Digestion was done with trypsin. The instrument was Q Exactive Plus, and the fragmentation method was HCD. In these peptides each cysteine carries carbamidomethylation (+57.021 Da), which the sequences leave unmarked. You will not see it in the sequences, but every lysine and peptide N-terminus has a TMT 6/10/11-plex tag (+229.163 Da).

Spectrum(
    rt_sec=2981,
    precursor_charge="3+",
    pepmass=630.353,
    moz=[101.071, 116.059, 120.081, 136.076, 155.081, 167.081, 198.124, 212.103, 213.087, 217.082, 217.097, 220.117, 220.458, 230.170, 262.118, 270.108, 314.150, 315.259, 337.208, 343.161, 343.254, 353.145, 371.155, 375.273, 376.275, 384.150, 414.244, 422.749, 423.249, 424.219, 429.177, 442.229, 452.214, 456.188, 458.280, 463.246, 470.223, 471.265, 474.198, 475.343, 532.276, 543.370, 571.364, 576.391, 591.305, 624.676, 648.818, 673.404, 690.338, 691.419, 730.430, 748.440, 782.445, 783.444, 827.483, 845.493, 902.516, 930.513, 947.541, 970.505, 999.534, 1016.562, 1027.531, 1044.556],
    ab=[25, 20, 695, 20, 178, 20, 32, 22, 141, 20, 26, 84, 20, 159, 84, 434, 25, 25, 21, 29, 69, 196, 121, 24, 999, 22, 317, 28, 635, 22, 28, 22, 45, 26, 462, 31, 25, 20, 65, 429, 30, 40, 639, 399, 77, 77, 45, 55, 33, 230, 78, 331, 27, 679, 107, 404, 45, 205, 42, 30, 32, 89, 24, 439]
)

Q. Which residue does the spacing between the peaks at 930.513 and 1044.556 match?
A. The residue matching the gap of 114.043 is asparagine (N), residue mass 114.043.

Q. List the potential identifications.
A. LDLPDFNPGDTVK
Est. probability: 99%

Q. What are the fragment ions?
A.
y1	376.275
y2	475.343
y3	576.391
y4	691.419
y5	748.440
y6	845.493
y6²⁺	423.249
b1	343.254
b2	458.280
b3	571.364
b5	783.444
b6	930.513
b7	1044.556
y4-H2O	673.404
y4-H2O²⁺	337.208
y5-H2O	730.430
y6-H2O	827.483
y6-H2O²⁺	414.244
y7-H2O²⁺	471.265
b7-NH3	1027.531
a1	315.259
a3	543.370
a6	902.516
a7	1016.562
precursor-NH3³⁺	624.676
internal PG	155.081
internal NP	212.103
internal PD	213.087
internal DT	217.082
internal FN	262.118
internal PGD	270.108
internal PGDT	371.155
internal NPGD	384.150
internal PGDTV	470.223
internal PDFN	474.198
imm F	120.081
whole tag	230.170

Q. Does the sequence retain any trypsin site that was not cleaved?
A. Missed sites: 0.

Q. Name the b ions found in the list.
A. b1, b2, b3, b5, b6 and b7.